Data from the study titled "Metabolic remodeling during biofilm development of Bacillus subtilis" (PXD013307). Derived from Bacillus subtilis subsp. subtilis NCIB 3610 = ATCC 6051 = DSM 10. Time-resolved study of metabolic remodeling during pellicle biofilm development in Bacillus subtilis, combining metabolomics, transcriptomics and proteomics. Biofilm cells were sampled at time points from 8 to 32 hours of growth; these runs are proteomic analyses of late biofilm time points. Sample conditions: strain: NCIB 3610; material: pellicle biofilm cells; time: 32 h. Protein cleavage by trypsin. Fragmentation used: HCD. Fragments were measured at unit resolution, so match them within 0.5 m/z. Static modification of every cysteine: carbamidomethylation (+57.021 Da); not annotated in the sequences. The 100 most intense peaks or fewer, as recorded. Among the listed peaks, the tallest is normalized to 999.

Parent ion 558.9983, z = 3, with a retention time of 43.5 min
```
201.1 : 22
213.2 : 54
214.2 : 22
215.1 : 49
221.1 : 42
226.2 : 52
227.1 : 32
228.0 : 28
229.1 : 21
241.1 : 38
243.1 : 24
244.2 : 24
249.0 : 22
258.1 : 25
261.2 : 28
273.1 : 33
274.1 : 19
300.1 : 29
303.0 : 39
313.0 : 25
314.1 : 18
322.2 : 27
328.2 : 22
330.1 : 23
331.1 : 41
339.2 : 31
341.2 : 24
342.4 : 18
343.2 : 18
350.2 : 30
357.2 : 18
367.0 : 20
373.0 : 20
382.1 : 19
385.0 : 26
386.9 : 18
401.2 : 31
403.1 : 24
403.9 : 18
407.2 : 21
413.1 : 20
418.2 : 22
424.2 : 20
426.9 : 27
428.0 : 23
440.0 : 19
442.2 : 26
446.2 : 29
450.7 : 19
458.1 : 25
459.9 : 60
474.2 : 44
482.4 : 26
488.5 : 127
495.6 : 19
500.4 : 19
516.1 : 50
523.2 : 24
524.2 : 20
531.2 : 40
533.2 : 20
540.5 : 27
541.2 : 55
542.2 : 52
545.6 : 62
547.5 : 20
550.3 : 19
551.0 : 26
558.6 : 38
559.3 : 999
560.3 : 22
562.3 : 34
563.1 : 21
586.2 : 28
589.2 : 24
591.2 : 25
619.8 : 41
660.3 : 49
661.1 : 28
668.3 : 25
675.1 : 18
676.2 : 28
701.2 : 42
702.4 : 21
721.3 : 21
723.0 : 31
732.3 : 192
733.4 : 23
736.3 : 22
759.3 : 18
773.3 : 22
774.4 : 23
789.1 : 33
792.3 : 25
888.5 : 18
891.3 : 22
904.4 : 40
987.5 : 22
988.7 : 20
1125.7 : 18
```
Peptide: VLPQLHTLLWGNKR - 98%
Mods: none
Chemical formula: C78H127N23O18
Calculated monoisotopic mass: 1673.9729 Da
Precursor error: +0.1 ppm
Explained intensity: 14%
Bonds covered: 6 of 13
Source protein: 7-carboxy-7-deazaguanine synthase (queE, O31677)
Protein positions: 228-241
Stretches of unproven order: V1-L2, P3-H6, T7-L8, G11-N12, K13-R14
Fragment ions: 303.0 y2 | 474.2 y4 | 660.3 y5 | 773.3 y6 | 987.5 y8 | 732.3 y12^2+ | 488.5 y12^3+ | 213.2 b2